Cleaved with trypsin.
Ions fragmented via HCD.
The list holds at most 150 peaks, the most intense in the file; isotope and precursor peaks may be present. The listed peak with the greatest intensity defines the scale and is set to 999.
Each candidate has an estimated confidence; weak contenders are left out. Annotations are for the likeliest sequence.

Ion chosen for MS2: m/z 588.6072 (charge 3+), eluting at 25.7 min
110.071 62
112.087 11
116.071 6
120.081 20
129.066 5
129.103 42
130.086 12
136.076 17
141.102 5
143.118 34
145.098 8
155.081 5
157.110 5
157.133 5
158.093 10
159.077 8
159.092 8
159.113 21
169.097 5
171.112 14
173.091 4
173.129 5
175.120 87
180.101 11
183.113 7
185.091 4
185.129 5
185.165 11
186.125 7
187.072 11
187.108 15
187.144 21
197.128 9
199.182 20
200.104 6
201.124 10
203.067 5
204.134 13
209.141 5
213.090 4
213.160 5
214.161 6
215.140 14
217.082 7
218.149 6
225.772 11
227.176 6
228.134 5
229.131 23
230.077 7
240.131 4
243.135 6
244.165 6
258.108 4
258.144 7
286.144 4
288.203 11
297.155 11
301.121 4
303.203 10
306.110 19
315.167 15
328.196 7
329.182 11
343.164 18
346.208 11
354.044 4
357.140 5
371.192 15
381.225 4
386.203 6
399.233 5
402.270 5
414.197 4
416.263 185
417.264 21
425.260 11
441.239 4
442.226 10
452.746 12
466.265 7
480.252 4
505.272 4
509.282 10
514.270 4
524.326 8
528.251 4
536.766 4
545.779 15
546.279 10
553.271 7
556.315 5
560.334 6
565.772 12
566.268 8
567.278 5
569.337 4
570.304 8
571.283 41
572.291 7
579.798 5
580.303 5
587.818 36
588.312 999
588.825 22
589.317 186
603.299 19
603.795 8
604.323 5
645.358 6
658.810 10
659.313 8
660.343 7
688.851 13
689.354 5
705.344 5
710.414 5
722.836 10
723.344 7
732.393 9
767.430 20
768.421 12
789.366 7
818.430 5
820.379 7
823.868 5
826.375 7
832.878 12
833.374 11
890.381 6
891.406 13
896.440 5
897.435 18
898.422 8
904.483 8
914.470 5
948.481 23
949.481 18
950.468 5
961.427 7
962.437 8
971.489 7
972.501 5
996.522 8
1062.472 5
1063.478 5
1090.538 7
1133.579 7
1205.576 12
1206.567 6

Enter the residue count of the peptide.
The peptide has 15 residues.

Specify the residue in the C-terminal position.
Arginine [R].

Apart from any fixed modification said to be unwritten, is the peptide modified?
Yes, modified as follows: deamidation on N6.

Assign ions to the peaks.
175.120 (y1), 110.071 (immonium H), 159.113 (a2), 767.430 (y6), 603.299 (y10++), 187.108 (b2), 545.779 (y9++), 1205.576 (y10), 452.746 (y7++), 832.878 (y14++), 288.203 (y2), 833.374 (y14++ isotope), 112.087 (immonium R-NH3), 425.260 (y3), 658.810 (y11-NH3++), 546.279 (y9++ isotope), 158.093 (y1-NH3), 722.836 (y12-H2O++), 603.795 (y10++ isotope), 904.483 (y7), 524.326 (y4), 159.092 (immonium W), 659.313 (y11-NH3++ isotope), 789.366 (y13++), 723.344 (y12-H2O++ isotope), 1090.538 (y9), 710.414 (y5), 157.110 (y1-H2O), 169.097 (b2-H2O), 823.868 (y14-H2O++), 536.766 (y9-H2O++)

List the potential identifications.
  VSDEQN[+0.9840]GEHGWVHLR: 99%

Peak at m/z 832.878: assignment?
The signal at m/z 832.878 is annotated y14++: the last 14 residues (SDEQNGEHGWVHLR), charge 2+.

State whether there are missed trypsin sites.
Missed cleavages: none.

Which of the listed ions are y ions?
y1, y2, y3, y4, y5, y6, y7, y9, y10, y13 and y14.

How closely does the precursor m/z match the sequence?
The expected m/z is 588.6080, making the error -1.4 ppm.